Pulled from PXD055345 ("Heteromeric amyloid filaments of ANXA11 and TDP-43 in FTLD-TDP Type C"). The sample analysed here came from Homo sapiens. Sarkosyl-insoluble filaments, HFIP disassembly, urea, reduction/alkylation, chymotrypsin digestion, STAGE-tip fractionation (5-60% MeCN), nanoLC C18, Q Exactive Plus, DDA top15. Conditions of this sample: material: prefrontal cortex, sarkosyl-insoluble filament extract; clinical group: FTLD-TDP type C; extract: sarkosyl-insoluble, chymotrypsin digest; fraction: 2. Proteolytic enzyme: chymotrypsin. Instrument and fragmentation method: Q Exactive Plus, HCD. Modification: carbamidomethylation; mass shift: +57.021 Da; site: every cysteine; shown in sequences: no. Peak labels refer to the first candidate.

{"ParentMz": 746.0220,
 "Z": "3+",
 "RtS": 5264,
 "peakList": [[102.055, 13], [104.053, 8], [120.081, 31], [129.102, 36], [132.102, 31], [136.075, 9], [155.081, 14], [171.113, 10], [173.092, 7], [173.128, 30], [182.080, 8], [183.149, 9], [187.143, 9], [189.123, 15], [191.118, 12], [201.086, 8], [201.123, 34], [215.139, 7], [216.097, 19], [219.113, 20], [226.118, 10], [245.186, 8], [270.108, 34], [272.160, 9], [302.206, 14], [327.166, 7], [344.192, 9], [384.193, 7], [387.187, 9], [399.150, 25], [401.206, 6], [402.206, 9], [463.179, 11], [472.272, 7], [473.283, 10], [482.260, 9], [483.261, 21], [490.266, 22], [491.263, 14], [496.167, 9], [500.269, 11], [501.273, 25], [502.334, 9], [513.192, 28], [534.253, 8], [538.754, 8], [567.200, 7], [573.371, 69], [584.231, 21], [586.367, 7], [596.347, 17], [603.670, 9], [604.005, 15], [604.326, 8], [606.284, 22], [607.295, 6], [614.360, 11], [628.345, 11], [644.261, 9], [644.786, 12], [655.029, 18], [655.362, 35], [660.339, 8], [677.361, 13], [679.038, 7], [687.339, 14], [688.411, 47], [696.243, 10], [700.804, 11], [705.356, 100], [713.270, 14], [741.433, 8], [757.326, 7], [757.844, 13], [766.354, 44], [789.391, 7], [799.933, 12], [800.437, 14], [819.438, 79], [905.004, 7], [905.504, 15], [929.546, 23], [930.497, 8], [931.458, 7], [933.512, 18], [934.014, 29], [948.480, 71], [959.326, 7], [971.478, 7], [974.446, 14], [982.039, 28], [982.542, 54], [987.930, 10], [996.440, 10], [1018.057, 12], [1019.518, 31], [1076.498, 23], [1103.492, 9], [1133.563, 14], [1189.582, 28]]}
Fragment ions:
m/z 132.10: y1
m/z 245.19: y2
m/z 502.33: y4
m/z 573.37: y5
m/z 819.44: y7
m/z 948.48: y8
m/z 1019.52: y9
m/z 1133.56: y10
m/z 766.35: y14^2
m/z 216.10: b2
m/z 344.19: b3
m/z 491.26: b4
m/z 606.28: b5
m/z 705.36: b6
m/z 1103.49: b10
m/z 644.79: b12^2
m/z 996.44: b18^2
m/z 931.46: y8-NH3
m/z 757.84: y14-NH3^2
m/z 327.17: b3-NH3
m/z 687.34: b6-H2O
m/z 700.80: b13-NH3^2
m/z 987.93: b18-NH3^2
m/z 677.36: a6
m/z 270.11: internal-PGD
m/z 399.15: internal-PGDE
m/z 490.27: internal-KFDV
m/z 513.19: internal-PGDEN
m/z 584.23: internal-PGDENA
m/z 102.06: immonium E
m/z 104.05: immonium M
m/z 120.08: immonium F
Best candidate: TNKFDVPGDENAEMDARTIL - very strong
Modified residues: none; Elemental formula: C94H150N26O35S; Precursor error: -1.6 ppm; Explained intensity: 45%; Bonds covered: 13 of 19; Neutral mass: 2235.044 Da
Likely interfering peptide: FAEDVGSNKGAIIGL (2+, m/z 745.89): y2 189.12, b2 219.11, y3 302.21, b4 463.18, y10 929.55, b11 1076.50, b12 1189.58